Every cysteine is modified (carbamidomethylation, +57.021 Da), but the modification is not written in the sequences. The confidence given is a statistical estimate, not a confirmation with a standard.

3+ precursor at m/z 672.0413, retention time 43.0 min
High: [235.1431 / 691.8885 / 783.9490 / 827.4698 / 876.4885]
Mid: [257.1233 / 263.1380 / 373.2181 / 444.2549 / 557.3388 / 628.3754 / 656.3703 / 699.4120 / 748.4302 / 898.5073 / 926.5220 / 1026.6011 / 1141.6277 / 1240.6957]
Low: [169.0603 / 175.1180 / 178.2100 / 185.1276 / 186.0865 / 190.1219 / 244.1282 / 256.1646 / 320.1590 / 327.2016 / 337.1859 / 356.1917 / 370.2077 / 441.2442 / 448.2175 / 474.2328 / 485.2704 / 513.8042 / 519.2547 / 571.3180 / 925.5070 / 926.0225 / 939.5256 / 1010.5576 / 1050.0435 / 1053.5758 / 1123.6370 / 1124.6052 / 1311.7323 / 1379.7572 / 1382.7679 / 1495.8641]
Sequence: YVGQAIAAVDKAGAAALAPTR (99%)
Mods: none; Chemical formula: C89H148N26O27; Mass error: +0.7 ppm; Bonds covered: 18 of 20
Identified fragments: y1 at 175.1180, AI internal at 185.1276, GQ internal at 186.0865, a2 at 235.1431, DK internal at 244.1282, AIA internal at 256.1646, GQA internal at 257.1233, b2 at 263.1380, b3 at 320.1590, AIAA internal at 327.2016, y3-NH3 at 356.1917, GQAI internal at 370.2077, y3 at 373.2181, y10-NH3++ at 441.2442, y4 at 444.2549, b4 at 448.2175, y11++ at 513.8042, b5 at 519.2547, y5 at 557.3388, y12++ at 571.3180, y6 at 628.3754, y14++ at 656.3703, y15++ at 691.8885, y7 at 699.4120, y16++ at 748.4302, y17++ at 783.9490, y9 at 827.4698, y19++ at 876.4885, y10 at 898.5073, y20++ at 926.0225, y20++ isotope at 926.5220, y11 at 1026.6011, y12-NH3 at 1124.6052, y12 at 1141.6277, y13 at 1240.6957, y14 at 1311.7323, y15 at 1382.7679, y16 at 1495.8641

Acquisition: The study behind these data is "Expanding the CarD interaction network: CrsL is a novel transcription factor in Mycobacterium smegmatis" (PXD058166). Sample: Mycolicibacterium smegmatis. FLAG pull-downs were used to find interaction partners of the essential transcription factor CarD and of ApeB in Mycobacterium smegmatis. Eluates from CarD-FLAG, ApeB-FLAG and untagged wild-type strains were analysed at exponential and stationary growth phase, one run each. Digestion was done with trypsin. Instrument: Orbitrap Fusion Lumos; fragmentation: HCD.